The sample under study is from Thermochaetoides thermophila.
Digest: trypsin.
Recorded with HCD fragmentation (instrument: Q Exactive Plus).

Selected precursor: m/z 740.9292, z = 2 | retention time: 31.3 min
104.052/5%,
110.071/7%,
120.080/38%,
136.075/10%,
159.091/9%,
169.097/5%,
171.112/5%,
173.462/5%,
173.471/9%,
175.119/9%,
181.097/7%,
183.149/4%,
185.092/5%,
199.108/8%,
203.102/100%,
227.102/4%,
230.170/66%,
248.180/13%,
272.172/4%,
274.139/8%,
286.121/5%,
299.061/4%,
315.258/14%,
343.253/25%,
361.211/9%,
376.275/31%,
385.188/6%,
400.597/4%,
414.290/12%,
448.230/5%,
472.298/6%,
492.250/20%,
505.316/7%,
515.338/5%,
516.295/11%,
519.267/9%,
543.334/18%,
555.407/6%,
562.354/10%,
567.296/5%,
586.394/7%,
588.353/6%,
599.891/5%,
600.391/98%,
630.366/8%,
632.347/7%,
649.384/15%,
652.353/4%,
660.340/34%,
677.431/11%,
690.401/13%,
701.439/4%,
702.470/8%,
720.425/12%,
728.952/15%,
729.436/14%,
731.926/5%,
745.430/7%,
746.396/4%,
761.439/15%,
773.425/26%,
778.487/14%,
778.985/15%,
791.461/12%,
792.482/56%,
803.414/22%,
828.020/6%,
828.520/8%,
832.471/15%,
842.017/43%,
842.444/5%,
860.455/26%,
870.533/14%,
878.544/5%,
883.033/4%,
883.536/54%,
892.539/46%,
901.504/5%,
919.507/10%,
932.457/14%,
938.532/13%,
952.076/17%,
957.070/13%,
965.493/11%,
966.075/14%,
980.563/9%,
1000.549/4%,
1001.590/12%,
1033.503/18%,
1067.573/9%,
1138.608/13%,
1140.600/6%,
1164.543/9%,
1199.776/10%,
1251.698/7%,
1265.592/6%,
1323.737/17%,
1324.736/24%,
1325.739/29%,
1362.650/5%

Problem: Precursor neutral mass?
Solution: M = (m/z − 1.00728) × 2 = 1479.844 Da.

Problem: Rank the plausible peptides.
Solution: [+229.1629]-LAEFAASWK[+229.1629]
Confidence in the match: confident

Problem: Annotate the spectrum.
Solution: y1 = 376.275, y2 = 562.354, y3 = 649.384, y4 = 720.425, y5 = 791.461, y6 = 938.532, y7 = 1067.573, y8 = 1138.608, b1 = 343.253, b2 = 414.290, b3 = 543.334, b4 = 690.401, b5 = 761.439, b6 = 832.471, b7 = 919.507, b7-H2O = 901.504, a1 = 315.258, a3 = 515.338, precursor-H2O++ = 731.926, imm F = 120.080, imm W = 159.091, intact tag = 230.170

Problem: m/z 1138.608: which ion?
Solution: mz=1138.608; ion=y8; description=the last 8 residues (AEFAASWK), charge 1+